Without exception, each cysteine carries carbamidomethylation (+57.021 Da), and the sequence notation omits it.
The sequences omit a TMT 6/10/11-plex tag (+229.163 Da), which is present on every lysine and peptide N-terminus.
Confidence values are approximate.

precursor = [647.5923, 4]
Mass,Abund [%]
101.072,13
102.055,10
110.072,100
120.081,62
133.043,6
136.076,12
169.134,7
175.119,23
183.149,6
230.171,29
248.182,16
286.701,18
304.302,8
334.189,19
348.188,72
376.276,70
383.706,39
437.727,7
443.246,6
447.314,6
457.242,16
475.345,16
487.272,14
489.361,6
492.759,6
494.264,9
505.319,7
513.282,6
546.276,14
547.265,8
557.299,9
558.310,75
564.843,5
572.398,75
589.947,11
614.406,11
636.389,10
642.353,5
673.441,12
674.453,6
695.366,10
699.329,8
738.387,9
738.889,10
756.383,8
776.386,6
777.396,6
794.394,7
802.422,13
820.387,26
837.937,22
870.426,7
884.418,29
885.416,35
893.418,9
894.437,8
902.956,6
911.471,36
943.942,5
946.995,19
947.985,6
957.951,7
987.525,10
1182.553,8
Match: EGAAHAFAQYNLDQFTPVK with a sodium ion in place of a proton (+21.982 Da) (unlocalised), 90%
Protein: F-actin-capping protein subunit alpha-2 (Capza2, Q3T1K5); Location: 48-66; Organism: Rattus norvegicus; Neutral mass: 2586.340 Da
Marked peaks:
m/z 101.072: imm Q
m/z 102.055: imm E
m/z 110.072: imm H
m/z 120.081: imm F
m/z 136.076: imm Y
m/z 230.171: cleaved tag
m/z 286.701: y3^2
m/z 348.188: b5^2
m/z 376.276: y1
m/z 383.706: b6^2
m/z 457.242: b7^2
m/z 475.345: y2
m/z 487.272: b3
m/z 492.759: b8^2
m/z 558.310: b4
m/z 572.398: y3
m/z 673.441: y4
m/z 695.366: b5
m/z 738.387: y10^2
m/z 738.889: y10^2+i
m/z 802.422: y11^2
m/z 820.387: b13^2
m/z 837.937: y12^2
m/z 884.418: b14^2
m/z 902.956: y13-NH3^2
m/z 911.471: y13^2
m/z 946.995: y14^2
m/z 957.951: b15^2

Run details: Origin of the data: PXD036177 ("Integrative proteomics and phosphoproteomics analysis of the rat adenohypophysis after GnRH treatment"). In terms of species, the sample is from Rattus norvegicus. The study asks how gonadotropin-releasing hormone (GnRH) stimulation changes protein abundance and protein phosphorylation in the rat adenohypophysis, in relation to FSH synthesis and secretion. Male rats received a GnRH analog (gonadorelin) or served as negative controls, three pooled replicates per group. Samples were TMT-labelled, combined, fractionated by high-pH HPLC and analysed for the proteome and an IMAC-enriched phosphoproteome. Recorded for this sample: material: adenohypophysis; multiplexed conditions: negative control and GnRH (gonadorelin) treated. Protein cleavage by trypsin. Instrument: Q Exactive HF (fragmentation by HCD).